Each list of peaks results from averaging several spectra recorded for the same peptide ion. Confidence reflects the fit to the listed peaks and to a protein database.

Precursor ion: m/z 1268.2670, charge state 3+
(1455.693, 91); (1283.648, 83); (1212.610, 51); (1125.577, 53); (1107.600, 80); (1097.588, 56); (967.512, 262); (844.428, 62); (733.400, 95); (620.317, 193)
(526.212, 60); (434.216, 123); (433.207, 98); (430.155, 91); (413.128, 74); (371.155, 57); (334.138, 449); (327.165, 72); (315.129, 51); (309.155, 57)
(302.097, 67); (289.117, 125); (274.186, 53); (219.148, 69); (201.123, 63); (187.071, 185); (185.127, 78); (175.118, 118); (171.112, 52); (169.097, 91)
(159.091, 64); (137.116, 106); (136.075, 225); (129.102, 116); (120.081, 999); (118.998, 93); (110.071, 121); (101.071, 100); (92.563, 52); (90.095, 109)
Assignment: DAFVQGEDIVLSEENEFPTQVGDASGTPHLSVGCVR
Confidence: highly likely, 90%
Also possible: none close
Mods: none; Molecular formula: C163H252N44O59S; Theoretical neutral mass: 3801.7792 Da; Bonds covered: 13 of 35; Source protein: USG-1 protein (usg, P08390); Order not fixed by the main ion series: D1-A2, Q5-V21, G22-D23, G26-T27, P28-H29, S31-V32, G33-C34
Peak assignments: 101.07 = imm Q | 110.07 = imm H | 120.08 = imm F | 175.12 = y1 | 187.07 = b2 | 201.12 = internal LS | 274.19 = y2 | 302.10 = internal GED | 309.16 = internal PTQ-H2O | 315.13 = internal QGE | 327.17 = internal PTQ | 334.14 = b3 | 430.16 = internal QGED | 433.21 = b4 | 434.22 = y4 | 620.32 = y6 | 733.40 = y7 | 967.51 = y9 | 1125.58 = y11 | 1212.61 = y12 | 1283.65 = y13 | 1455.69 = y15

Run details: The sample derives from Escherichia coli. Peptide fragmentation: HCD.